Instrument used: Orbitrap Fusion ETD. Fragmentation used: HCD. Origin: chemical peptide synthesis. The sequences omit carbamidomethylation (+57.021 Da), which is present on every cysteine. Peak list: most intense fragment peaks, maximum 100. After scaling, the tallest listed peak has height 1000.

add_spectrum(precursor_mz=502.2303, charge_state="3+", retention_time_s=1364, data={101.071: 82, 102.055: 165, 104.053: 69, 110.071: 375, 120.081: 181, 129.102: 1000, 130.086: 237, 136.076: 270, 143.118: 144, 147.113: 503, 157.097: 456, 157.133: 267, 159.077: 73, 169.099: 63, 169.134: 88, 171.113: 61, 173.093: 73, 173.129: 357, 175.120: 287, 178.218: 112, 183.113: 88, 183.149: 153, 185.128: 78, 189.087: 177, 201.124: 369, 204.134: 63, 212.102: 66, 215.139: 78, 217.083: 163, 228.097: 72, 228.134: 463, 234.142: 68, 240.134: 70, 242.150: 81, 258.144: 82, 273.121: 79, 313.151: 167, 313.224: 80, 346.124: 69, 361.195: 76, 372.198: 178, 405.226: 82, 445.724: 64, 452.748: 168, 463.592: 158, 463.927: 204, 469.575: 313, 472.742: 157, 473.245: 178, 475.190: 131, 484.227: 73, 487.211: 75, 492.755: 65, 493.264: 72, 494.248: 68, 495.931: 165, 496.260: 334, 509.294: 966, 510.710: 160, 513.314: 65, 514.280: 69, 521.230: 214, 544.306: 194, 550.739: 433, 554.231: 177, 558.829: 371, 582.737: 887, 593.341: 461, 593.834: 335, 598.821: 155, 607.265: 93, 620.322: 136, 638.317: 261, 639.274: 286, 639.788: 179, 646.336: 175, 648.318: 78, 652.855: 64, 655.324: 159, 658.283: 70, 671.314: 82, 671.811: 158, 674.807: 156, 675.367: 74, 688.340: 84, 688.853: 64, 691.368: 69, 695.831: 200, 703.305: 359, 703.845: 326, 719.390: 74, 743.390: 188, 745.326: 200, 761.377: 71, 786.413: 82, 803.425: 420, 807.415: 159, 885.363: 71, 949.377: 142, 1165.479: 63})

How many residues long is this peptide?
Peptide length = 14 residues.

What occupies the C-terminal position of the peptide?
Arginine [R].

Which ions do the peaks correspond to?
* 175.120 = y1 +R
* 361.195 = y2 +W
* 521.230 = y3 +C
* 658.283 = y4 +H
* 745.326 = y5 +S
* 949.377 = y7 +GM[Oxidation]
* 475.190 = y7²⁺
* 510.710 = y8²⁺ +A
* 554.231 = y9²⁺ +S
* 582.737 = y10²⁺ +G
* 639.274 = y11²⁺ +I
* 674.807 = y12²⁺ +A
* 703.305 = y13²⁺ +G
* 157.097 = b2 +VG
* 228.134 = b3 +A
* 550.739 = y10-CH4SO²⁺
* 671.314 = y13-CH4SO²⁺
* 129.102 = a2
* 240.134 = internal IGS-H2O
* 242.150 = internal GAI
* 258.144 = internal IGS
* 273.121 = internal GSAG
* 104.053 = immonium M
* 110.071 = immonium H

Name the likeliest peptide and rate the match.
VGAIGSAGM[Oxidation]SHCWR
Conf.: very strong
Runners-up: none

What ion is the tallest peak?
At m/z 129.102: a2, corresponding to the first 2 residues (VG), charge 1+, minus CO.

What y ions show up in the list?
y1, y2, y3, y4, y5, y7, y8, y9, y10, y11, y12 and y13.

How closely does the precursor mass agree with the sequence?
theoretical_mz=502.2310; error=-1.3 ppm.